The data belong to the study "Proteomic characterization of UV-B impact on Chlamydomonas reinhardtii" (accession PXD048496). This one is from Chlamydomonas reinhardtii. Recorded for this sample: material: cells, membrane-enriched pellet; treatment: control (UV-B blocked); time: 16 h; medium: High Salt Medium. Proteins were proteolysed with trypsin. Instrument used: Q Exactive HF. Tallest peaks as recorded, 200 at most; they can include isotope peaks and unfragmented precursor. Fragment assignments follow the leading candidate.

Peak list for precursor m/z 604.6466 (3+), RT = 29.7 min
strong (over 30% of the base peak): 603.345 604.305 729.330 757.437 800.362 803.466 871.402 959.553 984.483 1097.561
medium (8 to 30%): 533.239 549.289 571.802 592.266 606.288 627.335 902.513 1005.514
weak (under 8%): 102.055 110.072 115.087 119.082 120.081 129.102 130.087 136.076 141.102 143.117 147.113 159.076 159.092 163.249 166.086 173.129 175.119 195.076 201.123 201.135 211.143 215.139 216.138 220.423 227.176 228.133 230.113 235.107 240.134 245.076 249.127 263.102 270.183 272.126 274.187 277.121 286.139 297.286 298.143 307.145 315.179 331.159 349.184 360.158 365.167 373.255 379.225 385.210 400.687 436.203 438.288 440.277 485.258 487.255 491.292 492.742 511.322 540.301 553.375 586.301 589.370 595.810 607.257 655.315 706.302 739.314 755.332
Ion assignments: 175.119 [y1+] | 349.184 [y3+] | 592.266 [y6+] | 729.330 [y7+] | 365.167 [y7++] | 800.362 [y8+] | 400.687 [y8++] | 871.402 [y9+] | 436.203 [y9++] | 984.483 [y10+] | 492.742 [y10++] | 1097.561 [y11+] | 549.289 [y11++] | 627.335 [y13++] | 230.113 [b2+] | 331.159 [b3+] | 215.139 [TL internal] | 227.176 [II internal] | 270.183 [GVI internal] | 272.126 [DGV internal] | 286.139 [LDG internal] | 385.210 [LDGV internal] | 110.072 [H immonium]
Sequences that fit:
1. TQTLDGVIIAAHGADSSR (0.99)
PTMs: none
Error: +0.3 ppm
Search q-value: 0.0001
From protein: Uncharacterized protein (CHLRE_17g734450v5, A8IW44)
Residues: 67-84
Taxon: Chlamydomonas reinhardtii
Neutral mass: 1810.918 Da
Order not fixed by the main ion series: T1-Q2, L4-D5, G6-V7, G13-D15